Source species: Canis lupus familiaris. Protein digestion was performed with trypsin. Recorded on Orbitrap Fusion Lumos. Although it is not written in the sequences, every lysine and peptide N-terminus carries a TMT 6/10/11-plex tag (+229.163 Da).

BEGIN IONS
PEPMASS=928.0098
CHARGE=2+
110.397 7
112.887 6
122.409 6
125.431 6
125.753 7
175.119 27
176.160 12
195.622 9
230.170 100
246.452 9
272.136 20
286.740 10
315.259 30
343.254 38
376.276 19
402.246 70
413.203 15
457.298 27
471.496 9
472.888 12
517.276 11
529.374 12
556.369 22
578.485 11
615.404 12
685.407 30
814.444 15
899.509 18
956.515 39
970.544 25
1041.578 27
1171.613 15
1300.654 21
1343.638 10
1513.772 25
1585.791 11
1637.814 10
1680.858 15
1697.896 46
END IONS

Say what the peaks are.
175.119  y1
402.246  y3
517.276  y4
814.444  y7
956.515  y9
343.254  b1
457.298  b2
556.369  b3
685.407  b4
899.509  b6
970.544  b7
1041.578  b8
272.136  y2-NH3
315.259  a1
413.203  int(PTVD)
230.170  cleaved tag

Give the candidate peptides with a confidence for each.
LNVEVDAAPTVDLNR
Probability correct: 0.99

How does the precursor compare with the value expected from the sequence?
The error is 0.0 ppm relative to the theoretical m/z of 928.0098.

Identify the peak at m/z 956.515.
Ion y9 is the peak at m/z 956.515: the last 9 residues (AAPTVDLNR), charge 1+.